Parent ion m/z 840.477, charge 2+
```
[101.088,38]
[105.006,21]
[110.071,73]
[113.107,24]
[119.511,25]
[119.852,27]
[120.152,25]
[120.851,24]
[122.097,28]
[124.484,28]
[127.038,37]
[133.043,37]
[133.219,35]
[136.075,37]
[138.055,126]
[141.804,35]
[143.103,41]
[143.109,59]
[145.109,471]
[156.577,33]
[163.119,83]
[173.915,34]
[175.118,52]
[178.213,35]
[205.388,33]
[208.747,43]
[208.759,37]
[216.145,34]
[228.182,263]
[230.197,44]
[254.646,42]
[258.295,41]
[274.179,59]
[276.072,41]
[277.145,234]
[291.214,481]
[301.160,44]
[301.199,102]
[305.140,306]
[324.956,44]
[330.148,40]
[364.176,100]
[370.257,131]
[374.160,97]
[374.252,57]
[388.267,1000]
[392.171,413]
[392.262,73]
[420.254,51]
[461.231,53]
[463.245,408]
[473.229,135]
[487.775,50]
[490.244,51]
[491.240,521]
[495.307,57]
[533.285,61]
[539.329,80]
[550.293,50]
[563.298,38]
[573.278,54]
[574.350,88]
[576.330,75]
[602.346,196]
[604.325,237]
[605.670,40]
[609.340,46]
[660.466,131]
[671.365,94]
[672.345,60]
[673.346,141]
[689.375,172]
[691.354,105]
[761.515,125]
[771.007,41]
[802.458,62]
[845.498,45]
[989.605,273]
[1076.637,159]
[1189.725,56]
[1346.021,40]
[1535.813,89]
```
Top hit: [iTRAQ4plex]-C[Carbamidomethyl]SVLSPMTK[iTRAQ4plex]PK[iTRAQ4plex]
ID confidence: 99%
Modified residues: an iTRAQ 4-plex tag on the N-terminus, carbamidomethylation on C1, an iTRAQ 4-plex tag on K9 and an iTRAQ 4-plex tag on K11
Share of listed intensity explained: 66%
From protein: Ciliary microtubule inner protein 2A (Cimip2a, Q9D4K5)
Protein positions: 53-63
Organism: Mus musculus
Neutral mass: 1678.939 Da
Termini: one end was not made by the enzyme
Peak labels:
133.04,C(cam) immonium
145.11,whole tag
277.15,a1
291.21,y1
305.14,b1
330.15,internal-PMT
364.18,a2
370.26,y2-H2O
374.16,b2-H2O
374.25,internal-TK[iTRAQ4plex]
388.27,y2
392.17,b2
463.25,a3
473.23,b3-H2O
491.24,b3
495.31,y6²⁺
576.33,a4
602.35,internal-PMTK[iTRAQ4plex]
604.33,b4
660.47,y3
673.35,b5-H2O
691.35,b5
761.52,y4
989.61,y6
1076.64,y7
1189.73,y8

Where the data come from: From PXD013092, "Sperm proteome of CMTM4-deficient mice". The biological source of the sample is Mus musculus. Enzymatic digestion was performed using trypsin. The experiment used Q Exactive as its mass spectrometer.